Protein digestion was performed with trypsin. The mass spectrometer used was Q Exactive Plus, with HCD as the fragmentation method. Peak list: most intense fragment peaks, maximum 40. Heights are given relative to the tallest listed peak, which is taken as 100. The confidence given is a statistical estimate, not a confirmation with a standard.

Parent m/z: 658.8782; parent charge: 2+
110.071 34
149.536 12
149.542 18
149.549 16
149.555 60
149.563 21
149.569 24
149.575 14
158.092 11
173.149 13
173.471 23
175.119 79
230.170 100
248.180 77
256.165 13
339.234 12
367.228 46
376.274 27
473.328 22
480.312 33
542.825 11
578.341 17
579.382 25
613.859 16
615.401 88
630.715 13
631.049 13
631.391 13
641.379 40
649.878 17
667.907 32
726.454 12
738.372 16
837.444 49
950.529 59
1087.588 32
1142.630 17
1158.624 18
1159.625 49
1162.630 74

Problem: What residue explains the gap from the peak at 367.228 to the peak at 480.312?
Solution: Here the gap is 113.084, a match for leucine or isoleucine (L/I) with its residue mass of 113.084.

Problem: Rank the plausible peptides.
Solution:
* [+229.1629]-HIVFTSVER, 99%

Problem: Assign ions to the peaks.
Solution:
imm H: 110.071
y1-NH3: 158.092
y1: 175.119
cleaved tag: 230.170
a1: 339.234
b1: 367.228
b2: 480.312
b3: 579.382
prec-H2O++: 649.878
b4: 726.454
y6: 738.372
y7: 837.444
y8: 950.529
b8: 1142.630

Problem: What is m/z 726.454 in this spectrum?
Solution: m/z 726.454 corresponds to b4, i.e. the first 4 residues (HIVF), charge 1+.

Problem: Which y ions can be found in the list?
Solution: y1, y6, y7 and y8.